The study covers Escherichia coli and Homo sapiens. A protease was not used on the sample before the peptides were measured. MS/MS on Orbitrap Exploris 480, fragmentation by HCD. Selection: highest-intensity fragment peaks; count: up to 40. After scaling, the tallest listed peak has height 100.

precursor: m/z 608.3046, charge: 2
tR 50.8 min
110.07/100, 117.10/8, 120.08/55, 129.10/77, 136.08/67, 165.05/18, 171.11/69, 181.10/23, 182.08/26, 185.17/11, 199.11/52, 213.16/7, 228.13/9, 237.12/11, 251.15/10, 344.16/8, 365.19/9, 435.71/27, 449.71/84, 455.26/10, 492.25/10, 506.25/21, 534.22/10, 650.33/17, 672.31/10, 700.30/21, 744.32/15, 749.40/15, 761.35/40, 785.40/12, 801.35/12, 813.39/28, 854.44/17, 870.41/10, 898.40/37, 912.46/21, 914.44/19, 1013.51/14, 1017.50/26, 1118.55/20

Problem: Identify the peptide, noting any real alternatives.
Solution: PTYGDLNHLVS (99%)

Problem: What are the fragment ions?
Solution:
m/z 110.07: immonium H
m/z 136.08: immonium Y
m/z 171.11: a(2)
m/z 181.10: b(2)-H2O
m/z 185.17: int(LV-CO)
m/z 199.11: b(2)
m/z 213.16: int(LV)
m/z 228.13: int(LN)
m/z 251.15: int(HL)
m/z 344.16: b(3)-H2O
m/z 365.19: int(LNH)
m/z 449.71: b(8) 2+
m/z 455.26: y(4)
m/z 506.25: b(9) 2+
m/z 534.22: b(5)
m/z 744.32: b(7)-NH3
m/z 761.35: b(7)
m/z 854.44: y(8)
m/z 870.41: a(8)
m/z 898.40: b(8)
m/z 1017.50: y(9)
m/z 1118.55: y(10)

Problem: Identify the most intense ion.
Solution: You are looking at immonium H at m/z 110.07, which corresponds to the immonium ion of histidine.

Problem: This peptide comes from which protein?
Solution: Tubulin beta-3 chain (TUBB3, Q13509, Homo sapiens), residues 220 to 230 (other genes whose proteins hold it: 9).

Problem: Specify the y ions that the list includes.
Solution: y4, y8, y9 and y10.